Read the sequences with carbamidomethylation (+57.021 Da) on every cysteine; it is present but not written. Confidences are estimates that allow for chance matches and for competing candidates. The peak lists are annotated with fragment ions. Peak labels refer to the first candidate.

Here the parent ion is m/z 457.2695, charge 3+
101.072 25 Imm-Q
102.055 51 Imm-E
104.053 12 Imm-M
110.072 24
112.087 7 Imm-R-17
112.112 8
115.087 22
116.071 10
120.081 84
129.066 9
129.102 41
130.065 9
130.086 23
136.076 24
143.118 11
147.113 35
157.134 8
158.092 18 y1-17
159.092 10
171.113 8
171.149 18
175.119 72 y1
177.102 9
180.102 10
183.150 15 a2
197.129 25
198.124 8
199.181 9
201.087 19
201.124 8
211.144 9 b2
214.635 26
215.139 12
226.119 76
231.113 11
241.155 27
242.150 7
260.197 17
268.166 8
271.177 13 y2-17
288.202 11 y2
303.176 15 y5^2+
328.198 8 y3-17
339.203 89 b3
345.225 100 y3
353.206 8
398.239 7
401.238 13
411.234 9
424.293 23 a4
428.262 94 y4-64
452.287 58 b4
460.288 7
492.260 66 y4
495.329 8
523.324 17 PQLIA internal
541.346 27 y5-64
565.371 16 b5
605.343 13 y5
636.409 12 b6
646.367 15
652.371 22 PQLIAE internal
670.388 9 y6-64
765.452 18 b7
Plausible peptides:
  IPQLIAEIM(+15.99)GLR | 99%
Chemical formula: C61H108N16O17S
Mass error: +4.9 ppm
Matched intensity: 55%
Backbone bonds with an ion: 10 of 11
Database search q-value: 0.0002

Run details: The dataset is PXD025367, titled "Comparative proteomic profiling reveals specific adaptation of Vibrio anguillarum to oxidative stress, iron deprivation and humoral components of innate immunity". Enzymatic digestion was performed using trypsin. Instrument used: Q Exactive. Fragmentation used: HCD.